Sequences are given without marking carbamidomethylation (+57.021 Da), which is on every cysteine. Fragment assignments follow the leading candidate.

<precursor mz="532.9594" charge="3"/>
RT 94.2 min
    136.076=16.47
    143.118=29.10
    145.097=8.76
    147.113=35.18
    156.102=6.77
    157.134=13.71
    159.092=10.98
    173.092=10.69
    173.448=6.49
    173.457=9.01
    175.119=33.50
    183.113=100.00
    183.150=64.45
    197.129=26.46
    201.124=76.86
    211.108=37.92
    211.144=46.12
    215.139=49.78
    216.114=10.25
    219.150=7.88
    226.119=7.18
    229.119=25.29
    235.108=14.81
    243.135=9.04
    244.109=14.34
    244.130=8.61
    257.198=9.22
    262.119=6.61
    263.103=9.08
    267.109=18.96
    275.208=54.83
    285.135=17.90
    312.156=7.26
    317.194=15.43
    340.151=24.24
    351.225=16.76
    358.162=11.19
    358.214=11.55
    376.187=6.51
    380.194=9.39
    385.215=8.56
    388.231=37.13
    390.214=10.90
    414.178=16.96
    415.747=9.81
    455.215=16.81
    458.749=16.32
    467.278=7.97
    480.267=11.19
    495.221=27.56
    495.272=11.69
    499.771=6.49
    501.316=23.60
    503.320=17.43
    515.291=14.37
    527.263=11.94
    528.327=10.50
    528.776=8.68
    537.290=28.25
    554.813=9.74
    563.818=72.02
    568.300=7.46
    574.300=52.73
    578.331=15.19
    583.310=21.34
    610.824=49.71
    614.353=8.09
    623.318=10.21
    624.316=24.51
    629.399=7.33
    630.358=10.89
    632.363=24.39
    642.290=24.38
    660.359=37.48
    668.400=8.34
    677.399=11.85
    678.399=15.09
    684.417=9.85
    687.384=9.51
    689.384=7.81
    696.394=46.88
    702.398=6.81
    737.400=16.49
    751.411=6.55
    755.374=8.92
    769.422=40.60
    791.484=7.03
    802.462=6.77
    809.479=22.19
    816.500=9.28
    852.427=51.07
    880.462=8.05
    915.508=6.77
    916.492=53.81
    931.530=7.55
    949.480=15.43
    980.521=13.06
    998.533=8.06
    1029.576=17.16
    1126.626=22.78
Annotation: {"147.113": "y1 +K", "275.208": "y2 +K", "503.320": "y4 +LN(+0.98)", "632.363": "y5 +E", "769.422": "y6 +H", "385.215": "y6^2", "916.492": "y7 +F", "458.749": "y7^2", "1029.576": "y8 +L", "515.291": "y8^2", "1126.626": "y9 +P", "563.818": "y9^2", "229.119": "b2 +EV", "358.162": "b3 +E", "568.300": "b5 +IP", "257.198": "y2-H2O", "614.353": "y5-H2O", "751.411": "y6-H2O", "554.813": "y9-H2O^2", "211.108": "b2-H2O", "340.151": "b3-H2O", "201.124": "a2", "358.214": "internal PLF", "380.194": "internal HEL", "414.178": "internal FHE", "495.221": "internal HELN(+0.98)", "495.272": "internal PLFH", "527.263": "internal LFHE", "624.316": "internal PLFHE", "737.400": "internal PLFHEL"}
First choice: EVEIPLFHELN(+0.98)KK (0.98)
Molecular formula: C74H117N17O22
Monoisotopic mass: 1595.8559 Da
Intensity explained: 36%
Cleavages seen: 10 of 12
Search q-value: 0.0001
Protein: 4-phosphoerythronate dehydrogenase (pdxB, D5RE86)
Location: 10-22
Protein's organism: Fusobacterium nucleatum
Neutral mass: 1595.856 Da
Order not shown by the fragments: E1-V2, L10-N11

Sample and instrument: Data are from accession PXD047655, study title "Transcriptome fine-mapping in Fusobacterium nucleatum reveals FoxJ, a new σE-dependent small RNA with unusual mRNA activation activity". Derived from Fusobacterium nucleatum subsp. nucleatum ATCC 23726. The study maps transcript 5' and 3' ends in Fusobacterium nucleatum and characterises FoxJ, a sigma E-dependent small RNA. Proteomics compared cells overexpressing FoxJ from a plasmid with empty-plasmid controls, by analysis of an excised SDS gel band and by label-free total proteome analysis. The sample: strain: ATCC 23726; material: cells; genome: NZ_CP028109.1. Digestion of the proteins employed trypsin. Acquired on Orbitrap Fusion with HCD.